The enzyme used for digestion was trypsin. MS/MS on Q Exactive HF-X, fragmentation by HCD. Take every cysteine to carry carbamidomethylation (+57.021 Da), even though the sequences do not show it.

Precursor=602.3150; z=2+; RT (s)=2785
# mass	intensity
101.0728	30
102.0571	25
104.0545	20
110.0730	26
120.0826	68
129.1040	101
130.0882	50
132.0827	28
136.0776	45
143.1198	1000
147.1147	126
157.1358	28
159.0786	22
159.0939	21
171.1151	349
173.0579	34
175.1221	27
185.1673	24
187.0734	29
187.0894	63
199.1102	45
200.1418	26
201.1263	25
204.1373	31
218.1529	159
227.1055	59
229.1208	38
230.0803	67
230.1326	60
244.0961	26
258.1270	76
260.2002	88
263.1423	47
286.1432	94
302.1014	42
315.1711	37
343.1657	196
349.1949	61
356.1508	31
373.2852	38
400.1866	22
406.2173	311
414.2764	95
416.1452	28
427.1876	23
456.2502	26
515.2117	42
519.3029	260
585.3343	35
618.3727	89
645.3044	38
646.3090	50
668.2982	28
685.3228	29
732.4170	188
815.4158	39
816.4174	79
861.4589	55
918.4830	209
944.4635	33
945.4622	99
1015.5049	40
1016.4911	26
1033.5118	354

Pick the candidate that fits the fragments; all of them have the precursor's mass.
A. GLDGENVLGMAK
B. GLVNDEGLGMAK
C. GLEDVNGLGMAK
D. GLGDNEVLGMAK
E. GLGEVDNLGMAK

GLDGENVLGMAK, option A.

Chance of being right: 0.99
Peak annotations:
102.06: imm E
104.05: imm M
129.10: y1-H2O
130.09: y1-NH3
143.12: a2
147.11: y1
159.08: GE-CO internal
171.12: b2
173.06: DG internal
187.07: GE internal
200.14: y2-H2O
201.13: y2-NH3
218.15: y2
229.12: LD internal
244.10: EN internal
286.14: b3
302.10: DGE internal
315.17: a4
343.17: b4
349.19: y3
400.19: GENV internal
406.22: y4
416.15: DGEN internal
456.25: ENVL internal
519.30: y5
618.37: y6
668.30: b7-NH3
685.32: b7
732.42: y7
861.46: y8
918.48: y9
1015.50: y10-H2O
1016.49: y10-NH3
1033.51: y10